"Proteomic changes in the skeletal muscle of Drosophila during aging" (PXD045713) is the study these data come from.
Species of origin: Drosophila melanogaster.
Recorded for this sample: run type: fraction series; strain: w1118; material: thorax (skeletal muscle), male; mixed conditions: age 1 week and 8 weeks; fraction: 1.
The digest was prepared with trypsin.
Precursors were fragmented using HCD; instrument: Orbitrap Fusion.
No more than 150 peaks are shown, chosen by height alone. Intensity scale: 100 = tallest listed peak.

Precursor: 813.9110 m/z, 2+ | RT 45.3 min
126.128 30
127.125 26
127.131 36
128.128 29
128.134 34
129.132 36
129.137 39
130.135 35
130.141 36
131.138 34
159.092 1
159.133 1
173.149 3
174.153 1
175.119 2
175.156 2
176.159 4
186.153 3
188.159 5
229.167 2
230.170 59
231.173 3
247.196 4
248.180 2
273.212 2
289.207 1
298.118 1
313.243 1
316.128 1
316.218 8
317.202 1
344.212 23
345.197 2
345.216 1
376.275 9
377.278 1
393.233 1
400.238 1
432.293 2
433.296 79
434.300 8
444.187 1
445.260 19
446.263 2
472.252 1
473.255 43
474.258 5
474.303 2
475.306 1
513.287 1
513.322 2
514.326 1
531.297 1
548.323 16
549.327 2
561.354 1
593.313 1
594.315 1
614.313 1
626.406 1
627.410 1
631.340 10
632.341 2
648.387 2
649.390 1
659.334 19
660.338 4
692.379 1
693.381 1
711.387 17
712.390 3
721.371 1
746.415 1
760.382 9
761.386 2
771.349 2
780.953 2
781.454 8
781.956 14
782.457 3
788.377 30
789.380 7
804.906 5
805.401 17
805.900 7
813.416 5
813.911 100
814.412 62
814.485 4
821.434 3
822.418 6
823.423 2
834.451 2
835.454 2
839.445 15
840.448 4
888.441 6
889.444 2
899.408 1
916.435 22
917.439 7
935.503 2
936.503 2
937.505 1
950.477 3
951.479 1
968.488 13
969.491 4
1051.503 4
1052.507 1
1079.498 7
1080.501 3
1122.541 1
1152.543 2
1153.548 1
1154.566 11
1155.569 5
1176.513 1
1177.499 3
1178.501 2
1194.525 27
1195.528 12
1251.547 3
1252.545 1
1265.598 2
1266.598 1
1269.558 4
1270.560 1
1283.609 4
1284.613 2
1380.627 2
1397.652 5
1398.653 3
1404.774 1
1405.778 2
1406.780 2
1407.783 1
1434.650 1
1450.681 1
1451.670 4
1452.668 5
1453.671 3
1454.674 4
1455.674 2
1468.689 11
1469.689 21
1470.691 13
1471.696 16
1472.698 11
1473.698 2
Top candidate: (tmt)-NEWEQYDGK(tmt) - 99%
Formula: C67[13C]8H109N15[15N]2O23 | Calculated monoisotopic mass: 1625.8091 Da | Mass error: -1.0 ppm | Cleavages seen: 8 of 8 | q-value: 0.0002 | Protein: Lipoyl synthase, mitochondrial (Las, Q7JQW6) | Organism: Drosophila melanogaster | Neutral mass: 1625.807 Da | Residues whose order the peaks leave open: none
Peak labels: 376.28 is y1 +K(tmt) | 433.30 is y2 +G | 548.32 is y3 +D | 711.39 is y4 +Y | 839.45 is y5 +Q | 968.49 is y6 +E | 1154.57 is y7 +W | 1283.61 is y8 +E | 344.21 is b1 +(tmt)-N | 473.26 is b2 +E | 659.33 is b3 +W | 788.38 is b4 +E | 916.44 is b5 +Q | 1079.50 is b6 +Y | 1194.53 is b7 +D | 1251.55 is b8 +G | 531.30 is y3-NH3 | 693.38 is y4-H2O | 821.43 is y5-H2O | 822.42 is y5-NH3 | 950.48 is y6-H2O | 1265.60 is y8-H2O | 771.35 is b4-NH3 | 899.41 is b5-NH3 | 1176.51 is b7-H2O | 1177.50 is b7-NH3 | 316.22 is a1 | 445.26 is a2 | 631.34 is a3 | 760.38 is a4 | 888.44 is a5 | 1051.50 is a6 | 804.91 is parent-H2O^2+ | 805.40 is parent-NH3^2+ | 813.91 is parent^2+ | 298.12 is internal-EW-H2O | 316.13 is internal-EW | 444.19 is internal-WEQ | 159.09 is immonium W | 230.17 is tag ion | 126.13 is reporter | 127.13 is reporter | 127.13 is reporter | 128.13 is reporter | 128.13 is reporter | 129.13 is reporter | 129.14 is reporter | 130.14 is reporter | 130.14 is reporter | 131.14 is reporter | 231.17 is tag ion iso1 | 345.22 is b1 iso1 | 377.28 is y1 iso1 | 434.30 is y2 iso1 | 446.26 is a2 iso1 | 474.26 is b2 iso1 | 549.33 is y3 iso1 | 632.34 is a3 iso1 | 660.34 is b3 iso1 | 712.39 is y4 iso1 | 761.39 is a4 iso1 | 789.38 is b4 iso1 | 805.90 is parent-NH3^2+ iso1 | 814.41 is parent^2+ iso1 | 823.42 is y5-NH3 iso1 | 840.45 is y5 iso1 | 889.44 is a5 iso1 | 917.44 is b5 iso1 | 951.48 is y6-H2O iso1 | 969.49 is y6 iso1 | 1052.51 is a6 iso1 | 1080.50 is b6 iso1 | 1155.57 is y7 iso1 | 1178.50 is b7-NH3 iso1 | 1195.53 is b7 iso1 | 1252.55 is b8 iso1 | 1266.60 is y8-H2O iso1 | 1284.61 is y8 iso1